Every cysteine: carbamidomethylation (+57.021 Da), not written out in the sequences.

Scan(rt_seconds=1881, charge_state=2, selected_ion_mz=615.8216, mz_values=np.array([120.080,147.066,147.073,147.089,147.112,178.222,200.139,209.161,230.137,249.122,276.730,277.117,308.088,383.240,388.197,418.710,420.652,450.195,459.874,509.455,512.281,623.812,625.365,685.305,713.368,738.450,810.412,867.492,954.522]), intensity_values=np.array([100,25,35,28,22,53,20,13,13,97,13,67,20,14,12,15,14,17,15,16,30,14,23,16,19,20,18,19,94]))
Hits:
- FESELLEHVK, probability 0.99
Mods: none
Calculated monoisotopic mass: 1229.6292 Da
Precursor mass error: -0.5 ppm
Intensity explained: 56%
Cleavages seen: 7 of 9
From protein: ATP synthase subunit alpha (atpA, A0R202)
Order not fixed by the main ion series: F1-E2, H8-V9
Peak annotations: 147.112 = y(1) | 383.240 = y(3) | 512.281 = y(4) | 625.365 = y(5) | 738.450 = y(6) | 867.492 = y(7) | 954.522 = y(8) | 277.117 = b(2) | 249.122 = a(2) | 120.080 = imm. F

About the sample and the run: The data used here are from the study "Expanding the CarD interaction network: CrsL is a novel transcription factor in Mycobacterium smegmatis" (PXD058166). Source species: Mycolicibacterium smegmatis. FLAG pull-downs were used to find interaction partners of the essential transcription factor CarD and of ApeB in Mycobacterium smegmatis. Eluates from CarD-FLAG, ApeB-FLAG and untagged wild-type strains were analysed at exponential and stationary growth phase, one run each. Protease for the digest: trypsin. These are HCD spectra acquired on Orbitrap Fusion Lumos.